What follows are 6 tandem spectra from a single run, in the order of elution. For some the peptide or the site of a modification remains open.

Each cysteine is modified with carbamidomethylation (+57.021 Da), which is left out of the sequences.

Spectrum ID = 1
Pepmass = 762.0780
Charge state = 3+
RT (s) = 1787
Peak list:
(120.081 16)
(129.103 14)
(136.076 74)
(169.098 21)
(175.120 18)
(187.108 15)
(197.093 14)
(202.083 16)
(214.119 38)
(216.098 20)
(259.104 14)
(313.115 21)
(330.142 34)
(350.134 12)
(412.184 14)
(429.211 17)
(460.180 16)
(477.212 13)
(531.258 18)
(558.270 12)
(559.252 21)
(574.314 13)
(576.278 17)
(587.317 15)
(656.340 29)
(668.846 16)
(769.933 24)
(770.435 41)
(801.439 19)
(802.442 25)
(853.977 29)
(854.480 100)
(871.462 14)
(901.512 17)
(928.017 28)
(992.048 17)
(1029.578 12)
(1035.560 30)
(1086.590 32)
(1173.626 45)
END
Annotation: {"120.081": "immonium F", "175.120": "y1", "197.093": "b2-NH3", "214.119": "b2", "216.098": "int(SGA)", "259.104": "int(NSG)", "330.142": "int(NSGA)", "412.184": "b5-NH3", "429.211": "b5", "558.270": "b6-H2O", "559.252": "b6-NH3", "576.278": "b6", "656.340": "y6", "769.933": "y14++", "770.435": "y14++ isotope", "853.977": "y16++", "854.480": "y16++ isotope", "871.462": "y8"}
Shortlist: {"VNSGAFPAPIEKSISKPEGTPR isolated at M+2": "90%"}

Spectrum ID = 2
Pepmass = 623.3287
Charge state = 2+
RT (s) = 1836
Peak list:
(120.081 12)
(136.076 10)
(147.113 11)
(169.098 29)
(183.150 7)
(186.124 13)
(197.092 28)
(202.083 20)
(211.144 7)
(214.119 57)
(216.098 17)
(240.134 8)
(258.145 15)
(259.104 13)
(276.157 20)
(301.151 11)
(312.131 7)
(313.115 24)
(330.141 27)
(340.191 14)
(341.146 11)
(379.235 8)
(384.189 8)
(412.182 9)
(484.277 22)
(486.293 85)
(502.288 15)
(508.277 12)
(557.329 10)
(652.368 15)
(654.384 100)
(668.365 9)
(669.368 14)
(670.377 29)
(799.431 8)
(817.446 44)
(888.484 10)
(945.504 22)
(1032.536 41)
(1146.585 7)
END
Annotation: {"120.081": "immonium F", "147.113": "y1", "169.098": "int(AP)", "183.150": "int(PI-CO)", "186.124": "a2", "197.092": "b2-NH3", "202.083": "int(NS)", "211.144": "int(PI)", "214.119": "b2", "216.098": "int(SGA)", "258.145": "y2-H2O", "259.104": "int(NSG)", "276.157": "y2", "301.151": "b3", "330.141": "int(NSGA)", "341.146": "b4-NH3", "412.182": "b5-NH3", "486.293": "y4", "557.329": "y5", "652.368": "y6-H2O", "670.377": "y6", "799.431": "y7-H2O", "817.446": "y7", "888.484": "y8", "945.504": "y9", "1032.536": "y10", "1146.585": "y11"}
Shortlist: {"VNSGAFP(+15.99)APIEK": "65%", "other": "35%"}

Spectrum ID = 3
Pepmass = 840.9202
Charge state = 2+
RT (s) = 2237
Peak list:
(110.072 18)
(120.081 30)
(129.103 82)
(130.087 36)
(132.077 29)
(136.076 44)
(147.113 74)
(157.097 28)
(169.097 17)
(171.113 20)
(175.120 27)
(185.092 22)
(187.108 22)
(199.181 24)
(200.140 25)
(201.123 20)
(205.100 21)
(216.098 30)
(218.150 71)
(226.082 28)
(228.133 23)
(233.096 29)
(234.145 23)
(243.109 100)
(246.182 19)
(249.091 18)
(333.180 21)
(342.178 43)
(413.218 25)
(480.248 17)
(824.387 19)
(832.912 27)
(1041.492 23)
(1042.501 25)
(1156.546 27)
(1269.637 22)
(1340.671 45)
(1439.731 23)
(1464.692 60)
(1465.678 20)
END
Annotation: -
Shortlist: unassigned

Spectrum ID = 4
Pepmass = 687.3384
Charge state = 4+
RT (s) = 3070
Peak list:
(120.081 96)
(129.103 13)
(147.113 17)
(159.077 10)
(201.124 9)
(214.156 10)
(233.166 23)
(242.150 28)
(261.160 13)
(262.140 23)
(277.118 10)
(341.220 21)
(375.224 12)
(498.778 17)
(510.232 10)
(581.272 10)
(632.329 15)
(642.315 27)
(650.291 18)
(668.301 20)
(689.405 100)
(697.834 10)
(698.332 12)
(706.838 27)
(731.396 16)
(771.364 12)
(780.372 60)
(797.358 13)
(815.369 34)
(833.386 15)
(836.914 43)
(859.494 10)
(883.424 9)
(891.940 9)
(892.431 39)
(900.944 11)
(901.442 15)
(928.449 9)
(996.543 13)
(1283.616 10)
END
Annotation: {"120.081": "immonium F", "129.103": "y1-H2O", "147.113": "y1", "159.077": "b2", "214.156": "int(LQ-CO)", "233.166": "int(FL-CO)", "242.150": "int(LQ)", "261.160": "int(FL)", "262.140": "y2", "277.118": "int(FE)", "375.224": "y3", "498.778": "y8++", "510.232": "b6-H2O", "581.272": "b7-H2O", "632.329": "y5", "642.315": "y11++", "668.301": "b8-H2O", "697.834": "y12-H2O++", "698.332": "y12-H2O++ isotope", "706.838": "y12++", "731.396": "y6", "771.364": "y13-H2O++", "780.372": "y13++", "815.369": "b9-H2O", "833.386": "b9", "836.914": "y14++", "859.494": "y7", "891.940": "y15-H2O++", "892.431": "y15-NH3++", "900.944": "y15++", "901.442": "y15++ isotope", "928.449": "b10-H2O", "996.543": "y8", "1283.616": "y11"}
Shortlist: {"GTTGT(-18.01)QASFLQLFEGDDHKVEQLDK": "40%", "GTT(-18.01)GTQASFLQLFEGDDHKVEQLDK": "40%", "GT(-18.01)TGTQASFLQLFEGDDHKVEQLDK": "5%", "other": "15%"}
These differ only in where the modification sits.

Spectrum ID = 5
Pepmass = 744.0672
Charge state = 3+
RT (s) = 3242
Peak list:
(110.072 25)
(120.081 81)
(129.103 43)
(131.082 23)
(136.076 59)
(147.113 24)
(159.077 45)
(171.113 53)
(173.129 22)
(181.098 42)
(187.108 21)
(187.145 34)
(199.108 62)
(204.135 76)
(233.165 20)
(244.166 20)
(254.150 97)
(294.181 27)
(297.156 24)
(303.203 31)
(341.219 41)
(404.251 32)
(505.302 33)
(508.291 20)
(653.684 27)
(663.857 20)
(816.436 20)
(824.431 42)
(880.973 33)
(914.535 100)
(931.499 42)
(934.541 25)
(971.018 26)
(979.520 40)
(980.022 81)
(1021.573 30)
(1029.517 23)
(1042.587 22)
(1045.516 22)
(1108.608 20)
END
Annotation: {"110.072": "immonium H", "120.081": "immonium F", "129.103": "y1-H2O", "131.082": "a2", "147.113": "y1", "159.077": "b2", "171.113": "int(LG)", "181.098": "int(PT-H2O)", "187.108": "y2-NH3", "199.108": "int(PT)", "204.135": "y2", "244.166": "a3", "254.150": "b3-H2O", "297.156": "int(QPA)", "303.203": "y3", "404.251": "y4", "505.302": "y5", "653.684": "y18+++", "824.431": "y15++", "880.973": "y16++", "914.535": "y9", "931.499": "y17++", "971.018": "y18-H2O++", "980.022": "y18++", "1042.587": "y10"}
Shortlist: {"ASLPTLGFTH(+15.99)FQPAQLTTVGK": "55%", "other": "45%"}

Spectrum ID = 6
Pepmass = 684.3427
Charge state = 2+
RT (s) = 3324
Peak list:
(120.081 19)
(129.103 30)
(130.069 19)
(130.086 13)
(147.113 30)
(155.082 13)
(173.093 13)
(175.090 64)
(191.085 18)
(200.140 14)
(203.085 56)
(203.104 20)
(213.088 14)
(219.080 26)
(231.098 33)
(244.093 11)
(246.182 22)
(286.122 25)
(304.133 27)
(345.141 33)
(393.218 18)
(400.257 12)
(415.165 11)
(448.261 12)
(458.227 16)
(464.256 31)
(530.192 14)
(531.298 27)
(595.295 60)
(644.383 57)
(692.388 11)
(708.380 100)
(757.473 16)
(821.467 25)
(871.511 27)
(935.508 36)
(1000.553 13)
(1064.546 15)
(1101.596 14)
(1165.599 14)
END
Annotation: {"129.103": "y1-H2O", "130.086": "y1-NH3", "147.113": "y1", "155.082": "int(AT-H2O)", "173.093": "int(AT)", "175.090": "a2", "191.085": "int(AM(+15.99)-CO)", "203.085": "b2", "203.104": "int(TE-CO)", "213.088": "int(TE-H2O)", "219.080": "int(AM(+15.99))", "231.098": "int(TE)", "244.093": "int(EN)", "246.182": "y2", "286.122": "b3-H2O", "304.133": "b3", "345.141": "int(TEN)", "393.218": "y3", "400.257": "y4-CH4SO", "415.165": "b4-H2O", "458.227": "int(TENI)", "464.256": "y4", "530.192": "b5-NH3", "531.298": "y5-CH4SO", "595.295": "y5", "644.383": "y6-CH4SO", "708.380": "y6", "821.467": "y7", "871.511": "y8-CH4SO", "935.508": "y8", "1000.553": "y9-CH4SO", "1064.546": "y9", "1101.596": "y10-CH4SO", "1165.599": "y10"}
Shortlist: {"MATENIIMAM(+15.99)VK": "90%", "MATENIIM(+15.99)AMVK": "10%"}
These differ only in where the modification sits.

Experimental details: Sampled organism(s): Homo sapiens. The study looks for proteins that interact with STING under hypoxia in a breast cancer cell line, using anti-Flag immunoprecipitation of Flag-STING followed by gel separation and LC-MS/MS. It also maps phosphorylation of purified ADSL by IKKβ in an in vitro kinase assay. The sample: strain: BT-549; material: cells; genotype: Flag-STING expression; treatment: anti-Flag immunoprecipitation. Digested with trypsin. These are HCD spectra acquired on LTQ Orbitrap Elite.